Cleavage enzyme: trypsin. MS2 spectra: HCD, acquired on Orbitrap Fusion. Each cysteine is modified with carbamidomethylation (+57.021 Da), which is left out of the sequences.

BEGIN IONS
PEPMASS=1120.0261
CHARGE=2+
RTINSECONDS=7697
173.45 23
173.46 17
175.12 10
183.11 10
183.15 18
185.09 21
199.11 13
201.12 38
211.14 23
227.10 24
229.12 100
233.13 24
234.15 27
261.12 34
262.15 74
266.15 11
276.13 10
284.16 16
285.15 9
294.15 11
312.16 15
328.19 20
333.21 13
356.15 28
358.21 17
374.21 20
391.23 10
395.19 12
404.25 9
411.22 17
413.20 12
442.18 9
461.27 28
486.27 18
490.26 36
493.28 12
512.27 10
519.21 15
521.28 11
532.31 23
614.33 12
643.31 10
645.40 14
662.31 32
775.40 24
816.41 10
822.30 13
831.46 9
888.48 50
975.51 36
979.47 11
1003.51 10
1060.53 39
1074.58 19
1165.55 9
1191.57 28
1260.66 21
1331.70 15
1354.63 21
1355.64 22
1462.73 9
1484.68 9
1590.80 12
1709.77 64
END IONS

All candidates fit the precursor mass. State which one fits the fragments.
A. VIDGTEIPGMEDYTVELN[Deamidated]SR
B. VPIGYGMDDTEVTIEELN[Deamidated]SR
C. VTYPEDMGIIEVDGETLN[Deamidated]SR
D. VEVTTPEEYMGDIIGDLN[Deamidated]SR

D; VEVTTPEEYMGDIIGDLN[Deamidated]SR.

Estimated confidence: secure, 99%
Annotation:
175.12 y1
199.11 internal TP
201.12 a2
227.10 internal PE
229.12 b2
262.15 y2
328.19 b3
356.15 internal PEE
411.22 b4-H2O
490.26 y4
512.27 b5-H2O
519.21 internal PEEY
662.31 y6
775.40 y7
888.48 y8
1003.51 y9
1060.53 y10
1191.57 y11
1354.63 y12
1355.64 y12 13C
1709.77 y15